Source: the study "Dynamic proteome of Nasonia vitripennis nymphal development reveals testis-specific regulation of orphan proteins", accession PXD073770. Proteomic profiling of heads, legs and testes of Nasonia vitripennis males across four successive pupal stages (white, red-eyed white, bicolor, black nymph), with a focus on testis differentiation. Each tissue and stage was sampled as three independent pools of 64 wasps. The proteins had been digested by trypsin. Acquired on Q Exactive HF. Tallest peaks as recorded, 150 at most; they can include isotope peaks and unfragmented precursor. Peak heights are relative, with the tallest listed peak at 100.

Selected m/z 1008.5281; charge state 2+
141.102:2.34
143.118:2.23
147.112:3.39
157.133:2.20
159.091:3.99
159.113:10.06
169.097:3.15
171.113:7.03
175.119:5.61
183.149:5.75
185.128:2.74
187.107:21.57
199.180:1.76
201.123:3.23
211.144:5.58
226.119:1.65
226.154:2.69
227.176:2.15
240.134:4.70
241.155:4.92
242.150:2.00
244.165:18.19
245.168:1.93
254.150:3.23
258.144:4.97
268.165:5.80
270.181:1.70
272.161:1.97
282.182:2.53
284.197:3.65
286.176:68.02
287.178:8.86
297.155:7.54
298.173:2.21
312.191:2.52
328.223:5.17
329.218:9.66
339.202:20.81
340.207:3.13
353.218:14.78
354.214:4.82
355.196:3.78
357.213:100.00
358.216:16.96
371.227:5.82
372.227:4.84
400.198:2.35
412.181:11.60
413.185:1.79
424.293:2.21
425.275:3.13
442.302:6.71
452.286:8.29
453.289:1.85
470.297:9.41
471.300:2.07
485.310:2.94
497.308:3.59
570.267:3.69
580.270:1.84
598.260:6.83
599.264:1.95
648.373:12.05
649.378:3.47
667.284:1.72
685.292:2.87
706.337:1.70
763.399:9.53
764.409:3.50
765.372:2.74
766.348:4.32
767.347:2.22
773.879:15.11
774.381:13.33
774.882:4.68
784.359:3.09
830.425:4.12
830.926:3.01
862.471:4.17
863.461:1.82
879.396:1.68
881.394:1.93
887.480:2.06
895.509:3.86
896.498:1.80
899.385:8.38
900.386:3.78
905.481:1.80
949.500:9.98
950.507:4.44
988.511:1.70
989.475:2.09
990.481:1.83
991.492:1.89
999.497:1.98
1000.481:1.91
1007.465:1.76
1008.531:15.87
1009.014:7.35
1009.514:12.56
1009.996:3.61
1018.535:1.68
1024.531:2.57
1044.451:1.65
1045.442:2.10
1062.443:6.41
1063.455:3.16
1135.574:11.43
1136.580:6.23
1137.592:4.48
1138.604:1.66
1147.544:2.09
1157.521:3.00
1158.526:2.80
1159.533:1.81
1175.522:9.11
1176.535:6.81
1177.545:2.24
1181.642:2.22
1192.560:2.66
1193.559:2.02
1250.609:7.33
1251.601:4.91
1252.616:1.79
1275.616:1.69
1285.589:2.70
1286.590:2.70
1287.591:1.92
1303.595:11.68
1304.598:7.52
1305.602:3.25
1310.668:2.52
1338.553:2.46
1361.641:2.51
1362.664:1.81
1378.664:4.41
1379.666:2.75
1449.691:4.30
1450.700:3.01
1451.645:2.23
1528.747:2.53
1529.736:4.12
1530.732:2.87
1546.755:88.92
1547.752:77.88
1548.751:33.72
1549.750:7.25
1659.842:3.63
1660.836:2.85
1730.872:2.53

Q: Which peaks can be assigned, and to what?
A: 147.112 [y1], 244.165 [y2], 485.310 [y4], 648.373 [y5], 763.399 [y6], 862.471 [y7], 949.500 [y8], 1135.574 [y9], 1250.609 [y10], 1378.664 [y11], 1449.691 [y12], 1546.755 [y13], 773.879 [y13++], 1659.842 [y14], 830.425 [y14++], 1730.872 [y15], 187.107 [b2], 286.176 [b3], 357.213 [b4], 470.297 [b5], 226.154 [y2-H2O], 354.214 [y3-H2O], 355.196 [y3-NH3], 1361.641 [y11-NH3], 1528.747 [y13-H2O], 1529.736 [y13-NH3], 765.372 [y13-NH3++], 169.097 [b2-H2O], 268.165 [b3-H2O], 339.202 [b4-H2O], 452.286 [b5-H2O], 863.461 [b9-H2O], 159.113 [a2], 329.218 [a4], 442.302 [a5], 1008.531 [prec++], 143.118 [VA-CO internal], 157.133 [AI-CO internal], 171.113 [VA internal], 183.149 [IP-CO internal], 185.128 [AI internal], 211.144 [IP internal], 226.119 [QP internal], 242.150 [LQ internal], 270.181 [VVA internal], 282.182 [AIP internal], 284.197 [VAI internal], 297.155 [PAQ internal], 353.218 [AIPA internal], 412.181 [PAQD internal], 598.260 [PAQDW internal], 685.292 [PAQDWS internal], 159.091 [immonium W], 245.168 [y2 isotope], 287.178 [b3 isotope], 340.207 [b4-H2O isotope], 358.216 [b4 isotope], 413.185 [PAQD internal isotope], 453.289 [b5-H2O isotope], 471.300 [b5 isotope], 599.264 [PAQDW internal isotope], 649.378 [y5 isotope], 774.381 [y13++ isotope], 774.882 [y13++ 2nd isotope], 830.926 [y14++ isotope], 950.507 [y8 isotope], 1136.580 [y9 isotope], 1137.592 [y9 2nd isotope], 1138.604 [y9 3rd isotope], 1379.666 [y11 isotope], 1450.700 [y12 isotope], 1530.732 [y13-NH3 isotope], 1547.752 [y13 isotope], 1548.751 [y13 2nd isotope], 1549.750 [y13 3rd isotope], 1660.836 [y14 isotope]

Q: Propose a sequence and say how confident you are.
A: SVVAIPAQDWSVDYLQPK
Reliability: 0.99

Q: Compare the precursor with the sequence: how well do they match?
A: The theoretical m/z is 1008.5255, which gives an error of +2.6 ppm.